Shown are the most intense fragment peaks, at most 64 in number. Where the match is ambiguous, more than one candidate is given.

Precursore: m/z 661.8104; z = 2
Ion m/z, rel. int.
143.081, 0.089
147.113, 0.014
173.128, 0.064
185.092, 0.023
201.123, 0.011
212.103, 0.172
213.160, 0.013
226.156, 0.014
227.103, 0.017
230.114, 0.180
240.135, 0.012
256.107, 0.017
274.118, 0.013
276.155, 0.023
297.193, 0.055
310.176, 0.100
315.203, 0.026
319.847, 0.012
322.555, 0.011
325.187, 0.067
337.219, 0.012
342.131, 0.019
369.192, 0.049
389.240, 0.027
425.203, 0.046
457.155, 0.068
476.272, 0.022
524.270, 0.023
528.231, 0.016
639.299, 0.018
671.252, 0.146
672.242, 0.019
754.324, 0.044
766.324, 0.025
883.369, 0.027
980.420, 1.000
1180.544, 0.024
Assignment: AASLPEDDVDYK
Match confidence: 0.99
Alternatives: -
PTMs: none
Error: +1.9 ppm
Matched intensity: 85%
Cleavages seen: 10 of 11
Protein: Serine/threonine-protein kinase/endoribonuclease IRE1 (ERN1, O75460)
Taxon: Homo sapiens
Precursor neutral mass: 1321.606 Da
Peak annotations:
  980.42 y8
  230.11 b3
  212.10 b3-H2O
  671.25 int. PEDDVD
  310.18 y2
  143.08 b2
  457.16 int. PEDD
  325.19 b4-H2O
  173.13 int. SL-CO
  425.20 y3
  754.32 y6
  883.37 y7
  1180.54 y10
  524.27 y4
  342.13 int. PED
  639.30 y5
  227.10 int. PE
  147.11 y1
  201.12 int. SL

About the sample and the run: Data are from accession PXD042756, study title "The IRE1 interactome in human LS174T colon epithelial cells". The biological material was derived from Homo sapiens. Recorded for this sample: strain: LS174T; material: colon epithelial cell line. Proteins were subjected to digestion with trypsin. The data come from Q Exactive. Processing: isotope clusters collapsed and converted to charge 1; other peaks left as measured.